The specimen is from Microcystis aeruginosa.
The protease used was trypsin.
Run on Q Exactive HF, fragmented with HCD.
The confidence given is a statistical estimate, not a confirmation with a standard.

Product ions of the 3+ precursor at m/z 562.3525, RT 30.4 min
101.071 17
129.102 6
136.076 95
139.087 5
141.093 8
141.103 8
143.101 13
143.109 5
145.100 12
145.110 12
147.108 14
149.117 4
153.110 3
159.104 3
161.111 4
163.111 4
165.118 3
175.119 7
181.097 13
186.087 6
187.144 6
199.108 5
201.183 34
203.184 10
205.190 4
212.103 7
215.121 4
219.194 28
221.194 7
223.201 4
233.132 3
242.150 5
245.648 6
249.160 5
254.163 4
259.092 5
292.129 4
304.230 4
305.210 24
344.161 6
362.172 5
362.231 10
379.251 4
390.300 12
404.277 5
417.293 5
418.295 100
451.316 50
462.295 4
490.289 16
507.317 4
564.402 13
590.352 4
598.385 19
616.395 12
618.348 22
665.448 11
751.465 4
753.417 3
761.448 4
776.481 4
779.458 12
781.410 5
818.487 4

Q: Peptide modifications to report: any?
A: Yes. On the peptide: an iTRAQ 8-plex tag on the N-terminus and an iTRAQ 8-plex tag on K9.

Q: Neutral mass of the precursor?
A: Computed: 1684.036 Da. Method: (m/z − 1.00728) × 3.

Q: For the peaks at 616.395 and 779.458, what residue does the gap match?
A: The match is tyrosine (Y): gap 163.063, residue mass 163.063.

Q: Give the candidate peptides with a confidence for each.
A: [iTRAQ8plex]-IPTYIQTIK[iTRAQ8plex]
Match confidence: 0.99
Could also be: none in contention

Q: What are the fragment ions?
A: 451.316 = y1; 564.402 = y2; 665.448 = y3; 418.295 = b1; 616.395 = b3; 779.458 = b4; 776.481 = y4-NH3; 598.385 = b3-H2O; 761.448 = b4-H2O; 390.300 = a1; 751.465 = a4; 181.097 = int(PT-H2O); 199.108 = int(PT); 242.150 = int(IQ); 344.161 = int(PTY-H2O); 362.172 = int(PTY); 101.071 = imm(Q); 136.076 = imm(Y); 305.210 = whole tag

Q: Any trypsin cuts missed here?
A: Missed cleavages: none.

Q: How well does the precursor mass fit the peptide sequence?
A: Theoretical m/z = 562.3534, thus error = -1.7 ppm.